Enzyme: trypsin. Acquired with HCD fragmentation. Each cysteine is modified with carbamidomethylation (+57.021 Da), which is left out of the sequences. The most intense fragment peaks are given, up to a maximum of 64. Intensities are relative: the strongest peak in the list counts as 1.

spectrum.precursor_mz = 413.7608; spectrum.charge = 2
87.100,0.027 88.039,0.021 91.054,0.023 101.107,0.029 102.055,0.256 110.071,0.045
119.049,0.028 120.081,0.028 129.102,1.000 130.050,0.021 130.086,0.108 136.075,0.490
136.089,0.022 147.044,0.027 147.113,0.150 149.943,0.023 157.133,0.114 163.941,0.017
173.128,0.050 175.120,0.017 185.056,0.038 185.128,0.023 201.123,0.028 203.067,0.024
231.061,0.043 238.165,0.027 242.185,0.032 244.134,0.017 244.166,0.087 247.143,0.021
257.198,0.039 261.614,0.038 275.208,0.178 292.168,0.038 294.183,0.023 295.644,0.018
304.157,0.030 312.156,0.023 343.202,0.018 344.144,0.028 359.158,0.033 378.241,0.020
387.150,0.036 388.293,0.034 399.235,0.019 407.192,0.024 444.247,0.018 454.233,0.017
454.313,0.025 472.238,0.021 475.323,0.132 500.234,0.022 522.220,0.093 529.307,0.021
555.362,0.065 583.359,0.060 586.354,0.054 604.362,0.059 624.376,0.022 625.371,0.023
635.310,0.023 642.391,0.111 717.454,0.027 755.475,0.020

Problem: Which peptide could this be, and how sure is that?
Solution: ALLREPK
Chance of being right: 99%

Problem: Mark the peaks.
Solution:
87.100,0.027[?] 88.039,0.021[?] 91.054,0.023[?] 101.107,0.029[imm. K] 102.055,0.256[imm. E] 110.071,0.045[?]
119.049,0.028[?] 120.081,0.028[?] 129.102,1.000[y1-H2O] 130.050,0.021[?] 130.086,0.108[y1-NH3] 136.075,0.490[?]
136.089,0.022[?] 147.044,0.027[?] 147.113,0.150[y1] 149.943,0.023[?] 157.133,0.114[a2] 163.941,0.017[?]
173.128,0.050[?] 175.120,0.017[?] 185.056,0.038[?] 185.128,0.023[b2] 201.123,0.028[?] 203.067,0.024[?]
231.061,0.043[?] 238.165,0.027[?] 242.185,0.032[?] 244.134,0.017[?] 244.166,0.087[y2] 247.143,0.021[?]
257.198,0.039[?] 261.614,0.038[?] 275.208,0.178[?] 292.168,0.038[?] 294.183,0.023[?] 295.644,0.018[?]
304.157,0.030[?] 312.156,0.023[?] 343.202,0.018[?] 344.144,0.028[?] 359.158,0.033[?] 378.241,0.020[y6^2]
387.150,0.036[?] 388.293,0.034[?] 399.235,0.019[?] 407.192,0.024[?] 444.247,0.018[?] 454.233,0.017[?]
454.313,0.025[b4] 472.238,0.021[?] 475.323,0.132[?] 500.234,0.022[?] 522.220,0.093[?] 529.307,0.021[y4]
555.362,0.065[a5] 583.359,0.060[b5] 586.354,0.054[?] 604.362,0.059[?] 624.376,0.022[y5-H2O] 625.371,0.023[y5-NH3]
635.310,0.023[?] 642.391,0.111[y5] 717.454,0.027[?] 755.475,0.020[y6]

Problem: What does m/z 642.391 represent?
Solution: For m/z 642.391, the assignment is y5: the last 5 residues (LREPK), charge 1+.

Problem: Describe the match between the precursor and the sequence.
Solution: Error in ppm: -0.2 (calculated m/z 413.7609).

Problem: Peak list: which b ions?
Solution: b2, b4 and b5.